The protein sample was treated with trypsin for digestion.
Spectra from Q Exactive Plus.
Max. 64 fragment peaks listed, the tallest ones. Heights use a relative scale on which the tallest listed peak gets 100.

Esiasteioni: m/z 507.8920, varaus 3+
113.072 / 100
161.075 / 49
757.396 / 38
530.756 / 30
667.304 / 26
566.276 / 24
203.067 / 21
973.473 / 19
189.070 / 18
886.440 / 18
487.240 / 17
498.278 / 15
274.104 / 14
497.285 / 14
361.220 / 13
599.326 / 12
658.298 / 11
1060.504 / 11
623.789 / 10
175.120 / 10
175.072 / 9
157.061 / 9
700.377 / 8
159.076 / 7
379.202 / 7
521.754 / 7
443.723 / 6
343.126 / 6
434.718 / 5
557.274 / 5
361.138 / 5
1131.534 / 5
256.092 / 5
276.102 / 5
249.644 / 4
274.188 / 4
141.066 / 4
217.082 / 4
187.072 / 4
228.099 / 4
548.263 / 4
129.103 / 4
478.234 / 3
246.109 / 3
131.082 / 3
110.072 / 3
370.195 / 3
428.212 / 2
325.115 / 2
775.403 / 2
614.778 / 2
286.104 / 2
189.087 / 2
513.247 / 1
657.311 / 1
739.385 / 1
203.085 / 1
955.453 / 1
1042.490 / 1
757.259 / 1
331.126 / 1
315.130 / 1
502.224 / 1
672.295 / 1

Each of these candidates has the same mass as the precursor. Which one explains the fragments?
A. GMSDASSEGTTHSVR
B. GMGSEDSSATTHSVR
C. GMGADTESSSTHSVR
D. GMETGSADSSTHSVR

The answer is A, GMSDASSEGTTHSVR. Matched b and y ions by option: 21 for A, 11 for B, 8 for C and 8 for D.

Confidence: 0.99
Ion assignments:
110.07,imm. H
131.08,int. AS-CO
141.07,int. AS-H2O
157.06,int. SS-H2O
159.08,int. AS
161.08,a2+
175.07,int. SS
175.12,y1+
187.07,int. DA
189.07,b2+
189.09,int. SE-CO
203.07,int. SD
217.08,int. SE
228.10,int. ASS-H2O
246.11,int. ASS
249.64,y4++
256.09,int. SDA-H2O
274.10,int. SDA
274.19,y2+
276.10,b3+
361.14,int. SDAS
361.22,y3+
370.20,y7-H2O++
379.20,y7++
434.72,y8-H2O++
443.72,y8++
478.23,y9-H2O++
487.24,y9++
498.28,y4+
521.75,y10-H2O++
530.76,y10++
557.27,y11-H2O++
566.28,y11++
599.33,y5+
614.78,y12-H2O++
623.79,y12++
658.30,y13-H2O++
667.30,y13++
700.38,y6+
739.39,y7-H2O+
757.40,y7+
886.44,y8+
955.45,y9-H2O+
973.47,y9+
1042.49,y10-H2O+
1060.50,y10+
1131.53,y11+